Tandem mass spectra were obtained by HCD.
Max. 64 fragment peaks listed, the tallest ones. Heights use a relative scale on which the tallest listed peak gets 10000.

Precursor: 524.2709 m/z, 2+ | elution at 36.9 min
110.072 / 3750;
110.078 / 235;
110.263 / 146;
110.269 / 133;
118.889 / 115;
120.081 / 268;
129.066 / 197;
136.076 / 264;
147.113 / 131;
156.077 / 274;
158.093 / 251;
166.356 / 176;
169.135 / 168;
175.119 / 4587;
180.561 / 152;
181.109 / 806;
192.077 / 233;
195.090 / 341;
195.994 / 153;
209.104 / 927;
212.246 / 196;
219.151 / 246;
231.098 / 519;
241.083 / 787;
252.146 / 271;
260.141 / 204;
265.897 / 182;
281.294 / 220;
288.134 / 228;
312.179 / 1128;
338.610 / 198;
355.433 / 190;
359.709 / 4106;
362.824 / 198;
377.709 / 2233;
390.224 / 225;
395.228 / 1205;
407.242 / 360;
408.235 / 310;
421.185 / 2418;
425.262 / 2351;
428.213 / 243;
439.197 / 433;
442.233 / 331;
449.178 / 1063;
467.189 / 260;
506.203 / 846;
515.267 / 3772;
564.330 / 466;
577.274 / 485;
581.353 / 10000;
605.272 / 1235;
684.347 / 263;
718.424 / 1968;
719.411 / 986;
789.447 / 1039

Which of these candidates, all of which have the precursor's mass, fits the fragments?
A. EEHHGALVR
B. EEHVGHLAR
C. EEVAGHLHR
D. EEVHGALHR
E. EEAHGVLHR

The answer is EEAHGVLHR, option E.

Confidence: very high, 99%
Fragment assignments: 110.072 imm(H), 158.093 y(1)-NH3, 175.119 y(1), 181.109 internal AH-CO, 195.090 internal HG, 209.104 internal AH, 231.098 a(2), 241.083 b(2)-H2O, 312.179 y(2), 359.709 y(6)(2+), 395.228 y(7)(2+), 407.242 internal HGVL, 408.235 y(3)-NH3, 425.262 y(3), 428.213 b(8)-H2O(2+), 439.197 a(4), 449.178 b(4)-H2O, 467.189 b(4), 506.203 b(5)-H2O, 515.267 precursor-H2O(2+), 564.330 y(5)-NH3, 581.353 y(5), 605.272 b(6)-H2O, 789.447 y(7)